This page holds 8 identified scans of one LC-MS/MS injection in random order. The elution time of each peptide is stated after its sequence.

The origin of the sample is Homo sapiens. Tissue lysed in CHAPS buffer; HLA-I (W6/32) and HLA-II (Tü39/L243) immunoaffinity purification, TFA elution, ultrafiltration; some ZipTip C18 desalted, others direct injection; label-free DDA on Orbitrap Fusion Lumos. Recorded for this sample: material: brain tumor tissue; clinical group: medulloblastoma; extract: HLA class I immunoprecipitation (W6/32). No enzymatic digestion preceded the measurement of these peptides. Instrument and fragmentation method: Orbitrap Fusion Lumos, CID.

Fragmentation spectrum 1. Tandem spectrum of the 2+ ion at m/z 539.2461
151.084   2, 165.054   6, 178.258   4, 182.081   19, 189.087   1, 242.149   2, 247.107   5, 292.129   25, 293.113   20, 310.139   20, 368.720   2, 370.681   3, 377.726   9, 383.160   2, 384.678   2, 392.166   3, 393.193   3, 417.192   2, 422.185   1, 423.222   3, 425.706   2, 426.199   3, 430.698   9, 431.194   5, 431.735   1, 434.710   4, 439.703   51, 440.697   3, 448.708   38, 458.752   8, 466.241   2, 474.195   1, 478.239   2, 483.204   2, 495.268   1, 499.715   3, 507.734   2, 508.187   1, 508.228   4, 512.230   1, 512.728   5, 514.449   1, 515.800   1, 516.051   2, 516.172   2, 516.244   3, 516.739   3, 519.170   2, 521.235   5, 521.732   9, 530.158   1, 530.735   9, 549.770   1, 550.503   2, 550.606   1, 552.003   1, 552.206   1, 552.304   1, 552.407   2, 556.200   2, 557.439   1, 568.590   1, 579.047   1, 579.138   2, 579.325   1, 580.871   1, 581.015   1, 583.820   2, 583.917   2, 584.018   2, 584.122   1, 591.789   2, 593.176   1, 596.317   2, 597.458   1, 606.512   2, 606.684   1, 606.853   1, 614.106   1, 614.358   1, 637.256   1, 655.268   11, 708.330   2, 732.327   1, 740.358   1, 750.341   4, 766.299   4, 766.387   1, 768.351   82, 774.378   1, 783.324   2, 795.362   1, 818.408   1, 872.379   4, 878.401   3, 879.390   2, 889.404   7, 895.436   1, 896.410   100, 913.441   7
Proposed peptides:
  TSDDHVIQY, 99%
What each peak is: 182.081 y1, 310.139 y2, 423.222 y3, 774.378 y6, 889.404 y7, 189.087 b2, 556.200 b5, 655.268 b6, 768.351 b7, 384.678 b7²⁺, 896.410 b8, 448.708 b8²⁺, 292.129 y2-H2O, 293.113 y2-NH3, 872.379 y7-NH3, 637.256 b6-H2O, 750.341 b7-H2O, 878.401 b8-H2O, 879.390 b8-NH3, 439.703 b8-H2O²⁺, 740.358 a7, 530.735 p-NH3²⁺, 242.149 int. IQ
Eluted at 36.7 min

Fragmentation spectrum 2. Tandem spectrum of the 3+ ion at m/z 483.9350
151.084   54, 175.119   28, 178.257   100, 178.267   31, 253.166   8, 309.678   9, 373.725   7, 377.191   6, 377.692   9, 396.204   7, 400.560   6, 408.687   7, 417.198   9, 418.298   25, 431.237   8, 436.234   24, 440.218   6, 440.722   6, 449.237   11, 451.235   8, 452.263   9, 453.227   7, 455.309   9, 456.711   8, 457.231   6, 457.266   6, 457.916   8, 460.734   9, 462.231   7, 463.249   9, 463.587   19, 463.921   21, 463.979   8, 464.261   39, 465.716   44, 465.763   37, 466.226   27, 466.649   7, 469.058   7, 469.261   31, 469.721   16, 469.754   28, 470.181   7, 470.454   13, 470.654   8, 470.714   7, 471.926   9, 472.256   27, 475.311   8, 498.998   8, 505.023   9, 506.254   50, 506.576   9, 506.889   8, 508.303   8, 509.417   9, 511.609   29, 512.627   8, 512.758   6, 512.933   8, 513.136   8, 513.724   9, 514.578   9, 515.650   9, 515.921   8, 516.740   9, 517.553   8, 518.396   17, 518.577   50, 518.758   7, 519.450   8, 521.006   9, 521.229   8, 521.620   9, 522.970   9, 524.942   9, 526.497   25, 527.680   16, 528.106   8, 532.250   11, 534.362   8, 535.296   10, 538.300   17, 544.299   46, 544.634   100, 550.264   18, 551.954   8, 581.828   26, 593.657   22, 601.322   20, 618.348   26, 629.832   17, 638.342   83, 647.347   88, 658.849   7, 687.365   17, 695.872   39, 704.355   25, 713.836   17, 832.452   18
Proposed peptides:
  RMFAPTKTWRR, 99%
What each peak is: 175.119 y1, 618.348 y4, 309.678 y4²⁺, 373.725 y5²⁺, 581.828 y9²⁺, 647.347 y10²⁺, 506.254 b4, 704.355 b6, 832.452 b7, 638.342 b10²⁺, 601.322 y4-NH3, 464.261 y7-NH3²⁺, 629.832 b10-NH3²⁺
Eluted at 28.7 min

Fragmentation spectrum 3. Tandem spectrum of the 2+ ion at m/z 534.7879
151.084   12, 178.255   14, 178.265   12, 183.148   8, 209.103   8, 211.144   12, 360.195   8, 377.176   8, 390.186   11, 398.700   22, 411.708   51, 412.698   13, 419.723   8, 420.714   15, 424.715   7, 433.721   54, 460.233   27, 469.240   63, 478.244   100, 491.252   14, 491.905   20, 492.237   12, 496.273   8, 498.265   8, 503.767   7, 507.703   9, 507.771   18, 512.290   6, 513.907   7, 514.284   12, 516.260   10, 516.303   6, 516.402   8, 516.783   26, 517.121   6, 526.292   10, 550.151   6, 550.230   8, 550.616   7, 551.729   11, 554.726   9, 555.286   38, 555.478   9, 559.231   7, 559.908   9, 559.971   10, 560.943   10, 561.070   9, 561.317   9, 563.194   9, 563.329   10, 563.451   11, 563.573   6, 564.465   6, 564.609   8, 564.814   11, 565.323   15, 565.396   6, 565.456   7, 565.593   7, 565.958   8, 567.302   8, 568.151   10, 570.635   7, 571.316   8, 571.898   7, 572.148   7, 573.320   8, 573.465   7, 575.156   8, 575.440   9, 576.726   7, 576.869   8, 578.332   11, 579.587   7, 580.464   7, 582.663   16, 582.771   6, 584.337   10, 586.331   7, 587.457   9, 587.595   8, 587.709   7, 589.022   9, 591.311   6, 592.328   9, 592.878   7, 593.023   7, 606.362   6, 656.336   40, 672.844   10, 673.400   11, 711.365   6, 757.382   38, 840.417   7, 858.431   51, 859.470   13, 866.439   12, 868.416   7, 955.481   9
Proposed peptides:
  LPTTTGSAHAL, 99%
What each peak is: 498.265 y5, 555.286 y6, 656.336 y7, 757.382 y8, 858.431 y9, 955.481 y10, 478.244 y10²⁺, 211.144 b2, 514.284 b5, 866.439 b9, 433.721 b9²⁺, 469.240 b10²⁺, 840.417 y9-H2O, 420.714 y9-H2O²⁺, 496.273 b5-H2O, 711.365 b8-H2O, 424.715 b9-H2O²⁺, 460.233 b10-H2O²⁺, 183.148 a2
Eluted at 36.0 min

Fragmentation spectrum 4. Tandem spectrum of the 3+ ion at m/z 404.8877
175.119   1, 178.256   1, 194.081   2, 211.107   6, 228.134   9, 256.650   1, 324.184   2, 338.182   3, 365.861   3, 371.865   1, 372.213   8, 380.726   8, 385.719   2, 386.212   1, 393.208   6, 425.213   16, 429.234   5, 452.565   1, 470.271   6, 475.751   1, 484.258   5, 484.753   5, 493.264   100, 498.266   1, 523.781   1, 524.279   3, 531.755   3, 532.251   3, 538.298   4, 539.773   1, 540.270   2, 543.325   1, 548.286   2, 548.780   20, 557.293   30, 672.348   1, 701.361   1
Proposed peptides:
  VQQRYLSYR, 99%
What each peak is: 175.119 y1, 338.182 y2, 425.213 y3, 538.298 y4, 701.361 y5, 429.234 y6²⁺, 493.264 y7²⁺, 557.293 y8²⁺, 371.865 y8³⁺, 228.134 b2, 256.650 b4²⁺, 484.258 y7-H2O²⁺, 484.753 y7-NH3²⁺, 548.286 y8-H2O²⁺, 548.780 y8-NH3²⁺, 211.107 b2-NH3, 385.719 b6-H2O²⁺, 386.212 b6-NH3²⁺
Eluted at 30.6 min

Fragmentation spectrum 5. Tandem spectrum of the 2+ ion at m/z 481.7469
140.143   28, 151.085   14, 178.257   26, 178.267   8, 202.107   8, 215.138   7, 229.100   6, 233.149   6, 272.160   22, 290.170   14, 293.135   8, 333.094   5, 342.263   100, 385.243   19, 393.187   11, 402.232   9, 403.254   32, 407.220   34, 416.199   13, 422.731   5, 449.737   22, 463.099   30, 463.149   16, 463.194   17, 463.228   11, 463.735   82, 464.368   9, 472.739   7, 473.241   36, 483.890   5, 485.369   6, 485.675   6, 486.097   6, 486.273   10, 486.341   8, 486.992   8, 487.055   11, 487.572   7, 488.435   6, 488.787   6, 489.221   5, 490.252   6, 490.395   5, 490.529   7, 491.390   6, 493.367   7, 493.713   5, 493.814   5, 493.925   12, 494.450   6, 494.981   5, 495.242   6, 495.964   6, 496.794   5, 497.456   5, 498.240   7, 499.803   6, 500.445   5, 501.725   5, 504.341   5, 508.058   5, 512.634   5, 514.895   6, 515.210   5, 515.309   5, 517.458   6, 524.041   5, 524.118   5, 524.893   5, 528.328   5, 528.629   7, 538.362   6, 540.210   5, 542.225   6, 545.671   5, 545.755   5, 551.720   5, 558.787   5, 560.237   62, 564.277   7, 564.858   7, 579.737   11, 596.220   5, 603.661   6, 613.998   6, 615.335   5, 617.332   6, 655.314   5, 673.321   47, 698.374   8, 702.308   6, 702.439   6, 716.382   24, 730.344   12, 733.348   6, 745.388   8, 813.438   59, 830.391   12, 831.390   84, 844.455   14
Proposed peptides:
  MPTTELGTL, 99%
What each peak is: 233.149 y2, 290.170 y3, 403.254 y4, 229.100 b2, 560.237 b5, 673.321 b6, 730.344 b7, 831.390 b8, 215.138 y2-H2O, 272.160 y3-H2O, 385.243 y4-H2O, 615.335 y6-H2O, 716.382 y7-H2O, 813.438 y8-H2O, 542.225 b5-H2O, 655.314 b6-H2O, 472.739 p-H2O²⁺
Eluted at 62.2 min

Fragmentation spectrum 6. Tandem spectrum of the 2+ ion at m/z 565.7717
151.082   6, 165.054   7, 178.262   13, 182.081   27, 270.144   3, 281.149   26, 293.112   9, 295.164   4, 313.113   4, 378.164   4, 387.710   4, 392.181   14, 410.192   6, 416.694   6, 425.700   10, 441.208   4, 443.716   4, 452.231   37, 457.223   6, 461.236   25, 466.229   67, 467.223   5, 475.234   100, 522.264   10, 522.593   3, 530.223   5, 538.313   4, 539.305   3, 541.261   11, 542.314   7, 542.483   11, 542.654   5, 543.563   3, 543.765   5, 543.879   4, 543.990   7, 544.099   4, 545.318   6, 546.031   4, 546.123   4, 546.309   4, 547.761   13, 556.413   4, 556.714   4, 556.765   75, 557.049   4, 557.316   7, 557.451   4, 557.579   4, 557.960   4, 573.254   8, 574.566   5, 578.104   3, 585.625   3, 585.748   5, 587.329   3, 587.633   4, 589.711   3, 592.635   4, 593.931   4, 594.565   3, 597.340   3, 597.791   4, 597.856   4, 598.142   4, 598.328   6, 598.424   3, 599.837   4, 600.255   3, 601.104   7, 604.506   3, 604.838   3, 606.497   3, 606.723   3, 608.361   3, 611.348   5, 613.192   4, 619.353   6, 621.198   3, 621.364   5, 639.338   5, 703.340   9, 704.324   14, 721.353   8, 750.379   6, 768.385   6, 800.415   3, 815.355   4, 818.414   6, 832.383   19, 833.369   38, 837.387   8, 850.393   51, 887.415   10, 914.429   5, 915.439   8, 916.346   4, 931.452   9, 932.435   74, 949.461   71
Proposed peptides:
  QSDKVYEVY, 99%
What each peak is: 182.081 y1, 281.149 y2, 410.192 y3, 573.254 y4, 800.415 y6, 915.439 y7, 721.353 b6, 850.393 b7, 425.700 b7²⁺, 949.461 b8, 475.234 b8²⁺, 392.181 y3-H2O, 313.113 b3-H2O, 441.208 b4-H2O, 541.261 b5-NH3, 703.340 b6-H2O, 704.324 b6-NH3, 832.383 b7-H2O, 833.369 b7-NH3, 416.694 b7-H2O²⁺, 931.452 b8-H2O, 932.435 b8-NH3, 466.229 b8-H2O²⁺, 556.765 p-H2O²⁺, 293.112 int. YE
Eluted at 39.6 min

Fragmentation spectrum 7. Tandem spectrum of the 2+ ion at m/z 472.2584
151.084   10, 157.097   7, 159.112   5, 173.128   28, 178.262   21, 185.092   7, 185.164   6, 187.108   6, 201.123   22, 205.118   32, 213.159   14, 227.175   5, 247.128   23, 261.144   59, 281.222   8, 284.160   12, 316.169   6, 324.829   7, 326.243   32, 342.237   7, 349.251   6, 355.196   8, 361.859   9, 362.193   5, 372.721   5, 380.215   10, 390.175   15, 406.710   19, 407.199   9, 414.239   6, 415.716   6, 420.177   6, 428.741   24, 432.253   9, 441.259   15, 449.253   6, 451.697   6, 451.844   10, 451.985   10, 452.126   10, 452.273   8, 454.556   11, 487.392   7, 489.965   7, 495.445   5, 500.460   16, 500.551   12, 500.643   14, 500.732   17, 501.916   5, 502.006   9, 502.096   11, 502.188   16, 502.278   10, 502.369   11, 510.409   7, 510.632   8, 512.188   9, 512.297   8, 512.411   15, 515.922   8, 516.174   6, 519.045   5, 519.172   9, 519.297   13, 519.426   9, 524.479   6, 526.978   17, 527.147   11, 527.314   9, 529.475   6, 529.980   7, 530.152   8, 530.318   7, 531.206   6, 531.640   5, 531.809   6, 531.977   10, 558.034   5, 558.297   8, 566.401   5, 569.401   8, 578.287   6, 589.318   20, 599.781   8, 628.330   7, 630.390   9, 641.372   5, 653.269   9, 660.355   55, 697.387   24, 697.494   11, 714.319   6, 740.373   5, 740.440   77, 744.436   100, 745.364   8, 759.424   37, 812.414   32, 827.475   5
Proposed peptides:
  SPVAKDVDL, 99%
What each peak is: 247.128 y2, 589.318 y5, 660.355 y6, 759.424 y7, 380.215 y7²⁺, 428.741 y8²⁺, 185.092 b2, 284.160 b3, 355.196 b4, 697.387 b7, 812.414 b8, 406.710 b8²⁺, 157.097 a2
Eluted at 37.4 min

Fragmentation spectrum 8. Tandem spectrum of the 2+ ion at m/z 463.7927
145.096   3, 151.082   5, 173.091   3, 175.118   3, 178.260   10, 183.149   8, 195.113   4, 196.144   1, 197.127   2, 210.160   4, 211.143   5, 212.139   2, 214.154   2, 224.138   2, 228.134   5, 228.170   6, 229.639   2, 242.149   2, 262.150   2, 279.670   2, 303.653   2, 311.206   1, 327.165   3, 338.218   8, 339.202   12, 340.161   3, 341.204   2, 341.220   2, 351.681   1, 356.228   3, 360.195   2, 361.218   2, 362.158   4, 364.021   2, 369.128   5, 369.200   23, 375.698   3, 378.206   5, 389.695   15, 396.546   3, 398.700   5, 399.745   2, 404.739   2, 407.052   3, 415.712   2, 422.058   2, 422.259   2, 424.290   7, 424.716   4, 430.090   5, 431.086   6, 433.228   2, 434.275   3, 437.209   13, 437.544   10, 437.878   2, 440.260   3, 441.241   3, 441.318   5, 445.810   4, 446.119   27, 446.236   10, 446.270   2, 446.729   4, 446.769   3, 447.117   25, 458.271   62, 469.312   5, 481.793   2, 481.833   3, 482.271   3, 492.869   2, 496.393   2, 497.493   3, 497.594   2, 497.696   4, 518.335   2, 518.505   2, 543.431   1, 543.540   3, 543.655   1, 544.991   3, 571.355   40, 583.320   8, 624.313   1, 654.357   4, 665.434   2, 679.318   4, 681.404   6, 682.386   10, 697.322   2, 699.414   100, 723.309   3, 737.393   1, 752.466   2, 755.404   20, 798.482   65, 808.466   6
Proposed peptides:
  KVQIPVSR, 99%
What each peak is: 175.118 y1, 262.150 y2, 361.218 y3, 458.271 y4, 229.639 y4²⁺, 571.355 y5, 699.414 y6, 798.482 y7, 399.745 y7²⁺, 228.170 b2, 356.228 b3, 469.312 b4, 665.434 b6, 752.466 b7, 440.260 y4-H2O, 441.241 y4-NH3, 681.404 y6-H2O, 682.386 y6-NH3, 341.204 y6-H2O²⁺, 210.160 b2-H2O, 211.143 b2-NH3, 338.218 b3-H2O, 339.202 b3-NH3, 441.318 a4, 197.127 int. PV, 214.154 int. QI-CO, 228.134 int. VQ, 242.149 int. QI, 341.220 int. VQI
Another precursor seems to contribute: TATATNHVL, charge 2, m/z 464.25; its peaks: 173.091 b2, 482.271 y4, 583.320 y5, 654.357 y6, 697.322 b7, 755.404 y7
Eluted at 26.5 min